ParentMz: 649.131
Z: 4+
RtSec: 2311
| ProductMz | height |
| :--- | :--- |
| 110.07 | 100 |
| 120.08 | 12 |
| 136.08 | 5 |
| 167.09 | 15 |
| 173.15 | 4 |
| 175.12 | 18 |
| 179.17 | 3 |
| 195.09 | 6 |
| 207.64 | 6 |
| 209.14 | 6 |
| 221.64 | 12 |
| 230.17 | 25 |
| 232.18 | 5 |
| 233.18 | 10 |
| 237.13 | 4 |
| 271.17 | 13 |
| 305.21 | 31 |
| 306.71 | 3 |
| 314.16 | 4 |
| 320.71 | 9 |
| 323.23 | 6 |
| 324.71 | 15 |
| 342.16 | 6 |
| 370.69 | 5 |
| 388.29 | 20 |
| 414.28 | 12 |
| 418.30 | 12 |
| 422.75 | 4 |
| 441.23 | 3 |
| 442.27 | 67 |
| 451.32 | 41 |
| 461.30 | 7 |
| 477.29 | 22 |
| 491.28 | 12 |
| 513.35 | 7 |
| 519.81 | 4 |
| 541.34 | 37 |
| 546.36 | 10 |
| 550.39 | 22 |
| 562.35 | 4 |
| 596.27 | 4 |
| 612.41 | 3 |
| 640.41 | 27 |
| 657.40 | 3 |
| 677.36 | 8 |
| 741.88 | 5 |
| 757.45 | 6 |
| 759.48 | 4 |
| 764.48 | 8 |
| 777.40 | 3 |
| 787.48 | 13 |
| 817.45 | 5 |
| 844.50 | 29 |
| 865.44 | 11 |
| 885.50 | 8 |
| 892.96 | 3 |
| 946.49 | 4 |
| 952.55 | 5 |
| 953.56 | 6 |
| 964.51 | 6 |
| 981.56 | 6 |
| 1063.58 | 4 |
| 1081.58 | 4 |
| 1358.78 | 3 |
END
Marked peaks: 451.32 (y(1) +K[TMTpro]) | 550.39 (y(2) +V) | 764.48 (y(4) +DV) | 952.55 (y(6) +GM) | 1081.58 (y(7) +E) | 757.45 (y(8)(2+) +K[TMTpro]) | 442.27 (b(1) +[TMTpro]-H) | 221.64 (b(1)(2+)) | 541.34 (b(2) +V) | 271.17 (b(2)(2+)) | 640.41 (b(3) +V) | 320.71 (b(3)(2+)) | 787.48 (b(4) +F) | 844.50 (b(5) +G) | 422.75 (b(5)(2+)) | 981.56 (b(6) +H) | 491.28 (b(6)(2+)) | 1063.58 (y(7)-18) | 414.28 (a(1)) | 513.35 (a(2)) | 612.41 (a(3)) | 759.48 (a(4)) | 167.09 (internal GH-28) | 195.09 (internal GH) | 209.14 (internal HV-28) | 237.13 (internal HV) | 342.16 (internal FGH) | 441.23 (internal VFGH) | 562.35 (internal K[TMTpro]E) | 110.07 (imm H) | 120.08 (imm F) | 305.21 (intact tag) | 953.56 (y(6) iso1)
Best hit: [TMTpro]-HVVFGHVK[TMTpro]EGMDVVK[TMTpro], probability 99%
Modified residues: a TMTpro tag on the N-terminus, a TMTpro tag on K8 and a TMTpro tag on K15
Chemical formula: C100[13C]21H196N24[15N]6O29S
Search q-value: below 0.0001
From protein: Peptidyl-prolyl cis-trans isomerase F, mitochondrial (PPIF, P30405)
Location: 168-182
Precursor neutral mass: 2592.495 Da
Order not fixed by the main ion series: G10-M11, D12-V13

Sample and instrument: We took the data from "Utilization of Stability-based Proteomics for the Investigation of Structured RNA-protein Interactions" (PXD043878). Origin (species): Homo sapiens. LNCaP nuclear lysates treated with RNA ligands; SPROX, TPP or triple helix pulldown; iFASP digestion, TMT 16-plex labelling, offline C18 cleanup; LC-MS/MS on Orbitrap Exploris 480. Recorded for this sample: strain: LNCaP; material: nuclear lysate. For digestion, trypsin was used. Spectra from Orbitrap Exploris 480, fragmentation method HCD.